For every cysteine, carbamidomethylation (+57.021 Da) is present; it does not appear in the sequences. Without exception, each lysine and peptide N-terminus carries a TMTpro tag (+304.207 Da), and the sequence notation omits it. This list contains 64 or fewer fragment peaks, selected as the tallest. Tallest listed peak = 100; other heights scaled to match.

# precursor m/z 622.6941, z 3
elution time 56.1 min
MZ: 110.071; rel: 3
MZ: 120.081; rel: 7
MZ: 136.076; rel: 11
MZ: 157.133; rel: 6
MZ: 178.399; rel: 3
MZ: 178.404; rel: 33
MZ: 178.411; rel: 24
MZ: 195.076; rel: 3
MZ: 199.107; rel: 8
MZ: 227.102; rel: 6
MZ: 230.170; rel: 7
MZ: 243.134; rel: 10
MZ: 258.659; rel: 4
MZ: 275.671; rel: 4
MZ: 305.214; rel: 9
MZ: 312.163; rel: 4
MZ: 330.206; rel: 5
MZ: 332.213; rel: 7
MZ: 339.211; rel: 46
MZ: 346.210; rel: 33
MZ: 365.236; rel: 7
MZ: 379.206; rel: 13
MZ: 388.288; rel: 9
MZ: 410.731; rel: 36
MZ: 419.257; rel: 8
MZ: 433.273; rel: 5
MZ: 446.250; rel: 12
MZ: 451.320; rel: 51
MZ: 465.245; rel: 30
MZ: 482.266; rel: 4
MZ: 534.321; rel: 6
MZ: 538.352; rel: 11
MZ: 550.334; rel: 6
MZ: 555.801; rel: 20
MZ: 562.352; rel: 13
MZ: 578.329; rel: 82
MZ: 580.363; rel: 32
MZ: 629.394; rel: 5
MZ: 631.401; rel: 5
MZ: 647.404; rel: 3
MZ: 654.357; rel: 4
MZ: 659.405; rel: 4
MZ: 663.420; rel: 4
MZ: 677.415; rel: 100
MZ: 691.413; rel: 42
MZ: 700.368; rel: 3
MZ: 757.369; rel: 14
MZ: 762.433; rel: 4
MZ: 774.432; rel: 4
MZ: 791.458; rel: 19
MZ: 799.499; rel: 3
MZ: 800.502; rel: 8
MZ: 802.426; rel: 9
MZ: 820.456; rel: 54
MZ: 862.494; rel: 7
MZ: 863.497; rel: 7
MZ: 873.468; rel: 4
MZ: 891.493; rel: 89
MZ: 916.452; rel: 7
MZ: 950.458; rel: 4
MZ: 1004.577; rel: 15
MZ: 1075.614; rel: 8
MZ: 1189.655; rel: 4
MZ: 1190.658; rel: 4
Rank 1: CIIEALANPEK
Chance of being right: 99%
PTMs: only the fixed ones
Elemental formula: C70[13C]14H142N16[15N]4O24S
Share of listed intensity explained: 65%
Cleavages seen: 10 of 10
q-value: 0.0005
Protein match: THO complex subunit 2 (THOC2, Q8NI27)
Peptide ends: one end was not made by the enzyme
Stretches of unproven order: none
Labelled peaks: y1 +K 451.320 | y2 +E 580.363 | y3 +P 677.415 | y3(2+) 339.211 | y4 +N 791.458 | y5 +A 862.494 | b1 +C 465.245 | b2 +I 578.329 | b3 +I 691.413 | b4 +E 820.456 | b5 +A 891.493 | b6 +L 1004.577 | b7 +A 1075.614 | b8 +N 1189.655 | y2-18 562.352 | y3-18 659.405 | y3-18(2+) 330.206 | y4-17 774.432 | a2 550.334 | a3 663.420 | a5 863.497 | internal PE-28 199.107 | internal PE 227.102 | internal IE 243.134 | tag ion 305.214 | b8 isotope 1190.658

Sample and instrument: Species of origin: Homo sapiens. Proteins were digested with trypsin. Acquisition details: instrument Orbitrap Fusion Lumos, fragmentation HCD.